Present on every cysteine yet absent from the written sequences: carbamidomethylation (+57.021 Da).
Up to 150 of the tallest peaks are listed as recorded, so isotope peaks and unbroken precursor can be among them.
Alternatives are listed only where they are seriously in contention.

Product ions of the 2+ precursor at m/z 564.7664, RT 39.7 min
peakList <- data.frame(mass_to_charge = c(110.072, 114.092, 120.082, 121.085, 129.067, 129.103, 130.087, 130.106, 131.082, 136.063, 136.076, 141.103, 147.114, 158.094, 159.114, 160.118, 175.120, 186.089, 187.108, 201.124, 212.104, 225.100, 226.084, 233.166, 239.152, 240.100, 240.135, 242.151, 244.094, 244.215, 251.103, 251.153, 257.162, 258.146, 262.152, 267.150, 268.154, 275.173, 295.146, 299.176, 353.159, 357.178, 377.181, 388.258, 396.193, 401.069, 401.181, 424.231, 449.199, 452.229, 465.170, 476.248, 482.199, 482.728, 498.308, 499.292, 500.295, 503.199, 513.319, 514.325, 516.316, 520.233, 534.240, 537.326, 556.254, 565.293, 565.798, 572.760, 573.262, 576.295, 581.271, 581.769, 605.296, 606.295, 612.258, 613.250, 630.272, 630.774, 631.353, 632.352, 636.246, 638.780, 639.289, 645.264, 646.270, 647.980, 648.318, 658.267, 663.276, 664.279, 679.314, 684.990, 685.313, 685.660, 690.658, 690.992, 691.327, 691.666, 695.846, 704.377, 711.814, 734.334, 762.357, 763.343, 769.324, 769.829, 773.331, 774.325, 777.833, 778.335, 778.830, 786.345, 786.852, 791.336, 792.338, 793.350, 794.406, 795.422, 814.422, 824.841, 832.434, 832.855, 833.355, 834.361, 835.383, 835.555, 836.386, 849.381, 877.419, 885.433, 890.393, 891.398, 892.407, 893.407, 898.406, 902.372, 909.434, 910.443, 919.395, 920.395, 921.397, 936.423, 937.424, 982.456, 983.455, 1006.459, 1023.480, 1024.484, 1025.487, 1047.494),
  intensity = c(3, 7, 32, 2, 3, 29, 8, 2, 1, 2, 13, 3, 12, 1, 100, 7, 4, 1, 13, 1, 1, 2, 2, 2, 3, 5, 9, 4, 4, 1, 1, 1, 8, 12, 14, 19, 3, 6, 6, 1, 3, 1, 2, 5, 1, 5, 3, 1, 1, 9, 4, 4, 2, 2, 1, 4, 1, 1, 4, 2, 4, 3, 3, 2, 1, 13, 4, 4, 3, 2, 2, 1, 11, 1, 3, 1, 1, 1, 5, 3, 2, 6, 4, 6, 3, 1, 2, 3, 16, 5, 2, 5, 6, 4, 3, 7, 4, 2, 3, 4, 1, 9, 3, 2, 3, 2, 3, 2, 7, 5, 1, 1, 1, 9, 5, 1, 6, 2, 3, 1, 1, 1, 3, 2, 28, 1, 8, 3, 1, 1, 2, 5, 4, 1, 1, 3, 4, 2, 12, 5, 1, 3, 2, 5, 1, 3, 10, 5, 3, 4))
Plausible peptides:
* ISQEFETM[Oxidation]K | uncertain
Measured neutral mass: 1127.518 Da
Ion assignments: 120.082 imm(F), 121.085 imm(F) 13C, 129.103 y1-H2O, 130.087 y1-NH3, 130.106 y1-H2O 13C, 147.114 y1, 201.124 b2, 377.181 y3-H2O, 556.254 precursor-NH3++, 605.296 b5, 606.295 b5 13C, 734.334 b6, 835.383 b7, 836.386 b7 13C

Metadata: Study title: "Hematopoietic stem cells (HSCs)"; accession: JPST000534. In terms of species, the sample is from Mus musculus. The sample: material: hematopoietic stem cells. Cleaved with trypsin. The data come from Orbitrap Fusion Lumos.